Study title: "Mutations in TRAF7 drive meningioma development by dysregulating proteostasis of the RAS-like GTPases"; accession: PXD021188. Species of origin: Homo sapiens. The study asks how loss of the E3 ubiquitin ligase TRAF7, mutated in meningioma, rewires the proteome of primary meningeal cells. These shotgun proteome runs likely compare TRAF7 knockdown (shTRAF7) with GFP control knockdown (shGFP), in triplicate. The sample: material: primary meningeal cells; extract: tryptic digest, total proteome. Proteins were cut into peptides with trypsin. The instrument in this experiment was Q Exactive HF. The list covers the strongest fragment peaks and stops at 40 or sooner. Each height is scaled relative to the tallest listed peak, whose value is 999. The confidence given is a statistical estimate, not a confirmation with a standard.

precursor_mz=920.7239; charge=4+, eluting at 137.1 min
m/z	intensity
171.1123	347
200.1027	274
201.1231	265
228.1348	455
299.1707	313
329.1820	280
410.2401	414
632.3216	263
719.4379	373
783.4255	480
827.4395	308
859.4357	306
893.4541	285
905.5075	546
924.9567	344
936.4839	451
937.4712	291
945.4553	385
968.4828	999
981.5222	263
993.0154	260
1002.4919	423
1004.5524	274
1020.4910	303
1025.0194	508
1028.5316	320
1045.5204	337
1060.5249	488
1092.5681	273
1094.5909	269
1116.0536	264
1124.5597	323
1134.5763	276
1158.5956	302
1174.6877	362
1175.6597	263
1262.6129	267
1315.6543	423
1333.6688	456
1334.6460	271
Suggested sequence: GIGTVTFEQSIEAVQAISMFNGQLLFDRPM(ox)HVK, 0.90
Modifications: oxidation on M30 | Chemical formula: C164H259N43O49S2 | Matched intensity: 73% | Species: Homo sapiens | Precursor neutral mass: 3678.866 Da | Order not shown by the fragments: G1-I2, V5-S10, I11-E12, F20-L24, F26-D27, R28-K33
Peaks accounted for:
171.1123 → b2
200.1027 → int(QA)
201.1231 → int(TV)
228.1348 → b3
299.1707 → int(AVQ)
329.1820 → b4
410.2401 → b5-H2O
783.4255 → y6
827.4395 → y14-CH4SO^2+
859.4357 → y14^2+
924.9567 → y15^2+
936.4839 → y16-CH4SO^2+
968.4828 → y16^2+
981.5222 → y8-CH4SO
993.0154 → y17-CH4SO^2+
1002.4919 → b10-H2O
1020.4910 → b10
1025.0194 → y17^2+
1028.5316 → y18-CH4SO^2+
1045.5204 → y8
1060.5249 → y18^2+
1092.5681 → y19-CH4SO^2+
1116.0536 → y19-NH3^2+
1124.5597 → y19^2+
1158.5956 → y9
1262.6129 → b12
1315.6543 → b13-H2O
1333.6688 → b13